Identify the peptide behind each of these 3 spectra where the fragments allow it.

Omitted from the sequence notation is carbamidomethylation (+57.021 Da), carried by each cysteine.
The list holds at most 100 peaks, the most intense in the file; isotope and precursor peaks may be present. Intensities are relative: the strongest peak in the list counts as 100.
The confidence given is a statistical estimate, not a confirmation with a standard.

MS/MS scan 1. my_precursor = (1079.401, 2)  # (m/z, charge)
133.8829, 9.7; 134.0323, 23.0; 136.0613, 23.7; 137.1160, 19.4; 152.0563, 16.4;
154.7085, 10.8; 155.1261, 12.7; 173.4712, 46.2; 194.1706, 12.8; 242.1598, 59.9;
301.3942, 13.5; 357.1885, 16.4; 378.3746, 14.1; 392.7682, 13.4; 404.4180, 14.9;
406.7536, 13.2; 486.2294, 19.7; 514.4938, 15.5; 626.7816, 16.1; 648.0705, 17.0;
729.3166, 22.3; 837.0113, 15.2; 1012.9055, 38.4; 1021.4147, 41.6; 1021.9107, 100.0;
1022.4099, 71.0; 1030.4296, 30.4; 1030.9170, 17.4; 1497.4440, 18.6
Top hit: unknown

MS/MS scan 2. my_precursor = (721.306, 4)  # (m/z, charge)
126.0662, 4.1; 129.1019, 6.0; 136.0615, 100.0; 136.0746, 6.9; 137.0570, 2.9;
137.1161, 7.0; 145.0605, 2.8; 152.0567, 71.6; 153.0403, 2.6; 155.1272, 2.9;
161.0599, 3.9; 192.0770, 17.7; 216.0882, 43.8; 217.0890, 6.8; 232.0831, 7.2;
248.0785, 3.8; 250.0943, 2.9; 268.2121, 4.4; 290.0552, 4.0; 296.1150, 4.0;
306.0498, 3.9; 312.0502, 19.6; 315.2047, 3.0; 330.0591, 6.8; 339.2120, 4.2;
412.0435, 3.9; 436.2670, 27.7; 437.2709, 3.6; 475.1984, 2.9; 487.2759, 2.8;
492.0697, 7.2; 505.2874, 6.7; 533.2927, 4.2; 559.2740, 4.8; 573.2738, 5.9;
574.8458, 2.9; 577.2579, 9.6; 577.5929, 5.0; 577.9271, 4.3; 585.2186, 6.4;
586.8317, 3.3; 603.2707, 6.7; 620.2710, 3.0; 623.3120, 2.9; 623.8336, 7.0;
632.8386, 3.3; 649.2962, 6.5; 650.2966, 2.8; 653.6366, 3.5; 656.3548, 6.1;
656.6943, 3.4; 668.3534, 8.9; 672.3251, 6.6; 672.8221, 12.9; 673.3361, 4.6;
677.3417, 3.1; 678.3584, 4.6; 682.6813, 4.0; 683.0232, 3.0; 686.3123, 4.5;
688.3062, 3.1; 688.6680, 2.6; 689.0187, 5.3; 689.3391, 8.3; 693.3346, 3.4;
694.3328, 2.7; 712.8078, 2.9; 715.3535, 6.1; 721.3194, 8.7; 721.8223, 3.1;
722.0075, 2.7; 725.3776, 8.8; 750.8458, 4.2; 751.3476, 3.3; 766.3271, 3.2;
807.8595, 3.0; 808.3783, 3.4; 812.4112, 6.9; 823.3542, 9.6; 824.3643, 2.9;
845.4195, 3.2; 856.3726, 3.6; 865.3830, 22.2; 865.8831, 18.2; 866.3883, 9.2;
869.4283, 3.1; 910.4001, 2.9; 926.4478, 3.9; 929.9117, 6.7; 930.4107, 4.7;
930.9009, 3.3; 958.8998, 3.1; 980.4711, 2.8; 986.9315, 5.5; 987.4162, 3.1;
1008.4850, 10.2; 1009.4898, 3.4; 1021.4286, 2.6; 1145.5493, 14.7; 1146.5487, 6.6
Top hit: TEDR[Label:13C(6)15N(4)]HPVYHPEEGGDEGGSGYS[Phospho]PPSK[Label:13C(6)15N(2)], probability 0.99
Peak assignments: [(136.0746, "imm. Y"), (137.1161, "y1-18"), (155.1272, "y1"), (339.2120, "y3"), (436.2670, "y4"), (437.2709, "y4 isotope"), (475.1984, "y9-18^2"), (505.2874, "y5-98"), (573.2738, "b9^2"), (577.2579, "y11^2"), (585.2186, "int. PEEGGD"), (603.2707, "y5"), (620.2710, "b16^3"), (649.2962, "b5"), (650.2966, "b5 isotope"), (668.3534, "y6-98"), (686.3123, "b11^2"), (721.3194, "p^4"), (725.3776, "y7-98"), (750.8458, "b12^2"), (751.3476, "b12^2 isotope"), (766.3271, "y6"), (807.8595, "b14^2"), (812.4112, "y8-98"), (823.3542, "y7"), (824.3643, "y7 isotope"), (845.4195, "b7"), (856.3726, "b15-18^2"), (865.3830, "b15^2"), (865.8831, "b15^2 isotope"), (866.3883, "b15^2 2nd isotope"), (869.4283, "y9-98"), (910.4001, "y8"), (926.4478, "y10-98"), (929.9117, "b16^2"), (930.4107, "b16^2 isotope"), (930.9009, "b16^2 2nd isotope"), (986.9315, "b18^2"), (1008.4850, "b8"), (1009.4898, "b8 isotope"), (1021.4286, "b19-18^2"), (1145.5493, "b9"), (1146.5487, "b9 isotope")]

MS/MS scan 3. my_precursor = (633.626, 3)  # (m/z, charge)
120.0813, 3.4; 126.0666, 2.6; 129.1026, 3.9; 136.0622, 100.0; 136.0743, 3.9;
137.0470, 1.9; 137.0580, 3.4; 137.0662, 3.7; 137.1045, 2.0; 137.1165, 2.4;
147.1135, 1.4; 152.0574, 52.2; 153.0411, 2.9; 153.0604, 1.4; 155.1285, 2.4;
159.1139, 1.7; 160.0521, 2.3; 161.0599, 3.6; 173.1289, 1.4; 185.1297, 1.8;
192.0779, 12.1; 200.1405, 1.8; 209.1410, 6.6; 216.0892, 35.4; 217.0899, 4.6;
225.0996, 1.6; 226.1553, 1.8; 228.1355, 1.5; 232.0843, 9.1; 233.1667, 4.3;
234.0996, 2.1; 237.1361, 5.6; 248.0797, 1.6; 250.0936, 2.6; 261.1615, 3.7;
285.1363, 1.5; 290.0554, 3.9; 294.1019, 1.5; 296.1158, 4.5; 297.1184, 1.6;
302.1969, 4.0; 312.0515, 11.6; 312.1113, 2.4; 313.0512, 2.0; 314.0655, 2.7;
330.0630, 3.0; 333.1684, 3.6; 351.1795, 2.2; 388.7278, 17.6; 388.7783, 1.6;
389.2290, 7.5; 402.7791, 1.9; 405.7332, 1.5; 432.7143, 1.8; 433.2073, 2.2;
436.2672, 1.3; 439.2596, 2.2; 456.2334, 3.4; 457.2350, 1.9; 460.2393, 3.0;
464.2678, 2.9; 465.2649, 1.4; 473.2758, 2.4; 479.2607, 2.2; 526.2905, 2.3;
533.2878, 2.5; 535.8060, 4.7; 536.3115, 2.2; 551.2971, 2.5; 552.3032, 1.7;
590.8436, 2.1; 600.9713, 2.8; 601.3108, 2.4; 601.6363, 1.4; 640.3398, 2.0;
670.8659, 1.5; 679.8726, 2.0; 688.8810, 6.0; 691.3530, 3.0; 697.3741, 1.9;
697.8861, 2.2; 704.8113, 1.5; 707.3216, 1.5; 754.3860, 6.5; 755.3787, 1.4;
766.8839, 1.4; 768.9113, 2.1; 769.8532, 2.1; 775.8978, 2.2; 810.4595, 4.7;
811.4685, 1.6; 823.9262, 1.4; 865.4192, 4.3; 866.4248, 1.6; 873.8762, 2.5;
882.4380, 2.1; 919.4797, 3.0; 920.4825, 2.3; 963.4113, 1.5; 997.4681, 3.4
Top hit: HVNLSAS[Phospho]LDQNNSHFK[Label:13C(6)15N(2)], probability 0.85; or HVNLS[Phospho]ASLDQNNSHFK[Label:13C(6)15N(2)], probability 0.15
Localization is not certain.
Peak assignments, assuming the first: [(120.0813, "imm. F"), (137.1165, "y1-18"), (155.1285, "y1"), (209.1410, "a2"), (237.1361, "b2"), (302.1969, "y2"), (333.1684, "b3-18"), (351.1795, "b3"), (432.7143, "y7-18^2"), (433.2073, "y7-17^2"), (436.2672, "a4"), (439.2596, "y3"), (460.2393, "b9-98^2"), (464.2678, "b4"), (465.2649, "b4 isotope"), (526.2905, "y4"), (533.2878, "b5-18"), (551.2971, "b5"), (552.3032, "b5 isotope"), (600.9713, "p-98^3"), (601.3108, "p-98^3 isotope"), (601.6363, "p-98^3 2nd isotope"), (640.3398, "y5"), (691.3530, "b7-98"), (754.3860, "y6"), (755.3787, "y6 isotope"), (865.4192, "y7-17"), (866.4248, "y7-17 isotope"), (882.4380, "y7"), (919.4797, "b9-98"), (920.4825, "b9-98 isotope"), (997.4681, "y8")]

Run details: The sample comes from Homo sapiens. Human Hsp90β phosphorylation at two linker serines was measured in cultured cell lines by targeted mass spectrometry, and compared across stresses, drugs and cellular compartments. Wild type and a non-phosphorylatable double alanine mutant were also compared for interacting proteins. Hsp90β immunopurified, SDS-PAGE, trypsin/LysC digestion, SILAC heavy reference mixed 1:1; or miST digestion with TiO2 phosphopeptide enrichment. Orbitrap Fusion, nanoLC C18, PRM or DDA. For these measurements the instrument was Orbitrap Fusion.